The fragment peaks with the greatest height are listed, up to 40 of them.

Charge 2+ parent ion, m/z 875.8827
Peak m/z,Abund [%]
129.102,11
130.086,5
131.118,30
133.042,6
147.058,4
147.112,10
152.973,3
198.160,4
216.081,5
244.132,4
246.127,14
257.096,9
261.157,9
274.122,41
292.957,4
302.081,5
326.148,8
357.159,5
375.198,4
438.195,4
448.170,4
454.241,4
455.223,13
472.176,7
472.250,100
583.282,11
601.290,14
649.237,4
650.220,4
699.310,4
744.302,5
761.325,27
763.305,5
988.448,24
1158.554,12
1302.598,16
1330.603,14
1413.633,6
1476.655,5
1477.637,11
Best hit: LC(+57.02)M(+15.99)GS(+27.99)GLNLC(+57.02)EPNNK, 90%
Mods: carbamidomethylation on C2, oxidation on M3, formylation on S5 and carbamidomethylation on C10 | Formula: C69H115N21O26S3 | Calculated mass: 1749.7484 Da | Precursor error: +1.4 ppm | Matched intensity: 78% | Backbone bonds with an ion: 11 of 14 | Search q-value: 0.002 | Residues the ladder does not order: L1-C2, G4-S5, N8-L9
Labelled peaks:
129.10  y_1-H2O
130.09  y_1-NH3
133.04  imm(C(cam))
147.11  y_1
244.13  y_2-NH3
246.13  a_2
261.16  y_2
274.12  b_2
326.15  internal PNN
357.16  b_3-CH4SO
375.20  y_3
454.24  y_4-H2O
455.22  y_4-NH3
472.25  y_4
583.28  y_5-H2O
601.29  y_5
650.22  b_6
699.31  b_7-CH4SO
744.30  y_6-NH3
761.33  y_6
763.31  b_7
988.45  y_8
1158.55  y_10
1330.60  y_12
1413.63  y_13-CH4SO
1477.64  y_13

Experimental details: Source organism: Homo sapiens. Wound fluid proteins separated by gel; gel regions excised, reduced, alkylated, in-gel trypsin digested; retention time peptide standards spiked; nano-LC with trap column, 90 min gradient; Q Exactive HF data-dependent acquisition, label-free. Experimental condition: material: wound fluid; clinical group: fingertip amputation wound; treatment: silicone finger cap. The enzyme used for digestion was trypsin. Acquisition was done on Q Exactive HF.